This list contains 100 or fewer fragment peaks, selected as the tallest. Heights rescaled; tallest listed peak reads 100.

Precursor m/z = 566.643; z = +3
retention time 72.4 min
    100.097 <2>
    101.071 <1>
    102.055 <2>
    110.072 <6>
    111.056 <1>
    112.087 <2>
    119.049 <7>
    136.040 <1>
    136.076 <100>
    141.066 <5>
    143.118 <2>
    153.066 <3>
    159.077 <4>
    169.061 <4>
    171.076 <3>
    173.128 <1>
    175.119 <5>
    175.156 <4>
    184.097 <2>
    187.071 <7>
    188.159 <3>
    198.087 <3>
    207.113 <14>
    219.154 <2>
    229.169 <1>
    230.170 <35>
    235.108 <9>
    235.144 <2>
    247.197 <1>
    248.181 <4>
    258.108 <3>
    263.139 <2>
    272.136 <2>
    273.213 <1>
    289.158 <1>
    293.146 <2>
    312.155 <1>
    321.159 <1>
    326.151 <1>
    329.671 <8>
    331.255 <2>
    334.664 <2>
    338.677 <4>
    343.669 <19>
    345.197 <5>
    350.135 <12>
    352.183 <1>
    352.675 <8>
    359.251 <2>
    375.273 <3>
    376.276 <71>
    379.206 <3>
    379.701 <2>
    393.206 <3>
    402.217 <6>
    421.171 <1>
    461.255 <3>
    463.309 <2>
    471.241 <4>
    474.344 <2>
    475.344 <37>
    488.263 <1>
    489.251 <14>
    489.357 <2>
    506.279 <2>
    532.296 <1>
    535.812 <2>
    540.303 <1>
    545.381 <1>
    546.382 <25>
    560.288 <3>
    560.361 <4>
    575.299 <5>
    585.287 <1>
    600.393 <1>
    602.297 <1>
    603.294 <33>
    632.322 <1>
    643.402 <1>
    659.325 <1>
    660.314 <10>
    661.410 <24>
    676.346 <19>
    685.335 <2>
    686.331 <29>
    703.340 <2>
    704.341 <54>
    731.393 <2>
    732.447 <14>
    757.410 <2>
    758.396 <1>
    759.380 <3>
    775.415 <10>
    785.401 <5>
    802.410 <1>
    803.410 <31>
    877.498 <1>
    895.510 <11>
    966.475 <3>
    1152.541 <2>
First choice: (tmt)-DGRSTGYADAVK(tmt) 90%
Formula: C67[13C]8H122N18[15N]2O24 | Calculated mass: 1696.9150 Da | Bonds covered: 8 of 11 | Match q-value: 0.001 | Neutral mass: 1696.907 Da
Interpreted peaks: 376.276 -> y(1) +K(tmt) | 475.344 -> y(2) +V | 546.382 -> y(3) +A | 661.410 -> y(4) +D | 732.447 -> y(5) +A | 895.510 -> y(6) +Y | 345.197 -> b(1) +(tmt)-D | 402.217 -> b(2) +G | 803.410 -> b(6) | 966.475 -> b(7) +Y | 1152.541 -> b(9) +AD | 359.251 -> y(1)-NH3 | 643.402 -> y(4)-H2O | 877.498 -> y(6)-H2O | 540.303 -> b(3)-H2O | 785.401 -> b(6)-H2O | 393.206 -> b(6)-H2O++ | 603.294 -> b(10)-H2O++ | 141.066 -> int TG-H2O | 159.077 -> int TG | 187.071 -> int AD | 207.113 -> int YA-CO | 235.108 -> int YA | 258.108 -> int ADA | 350.135 -> int YAD | 421.171 -> int YADA | 112.087 -> R-NH3 immonium | 136.076 -> Y immonium | 230.170 -> intact tag

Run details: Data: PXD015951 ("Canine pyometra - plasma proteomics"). The sample is from Canis lupus familiaris. Conditions of this sample: material: blood plasma. Digest: trypsin. Data acquired on Q Exactive Plus.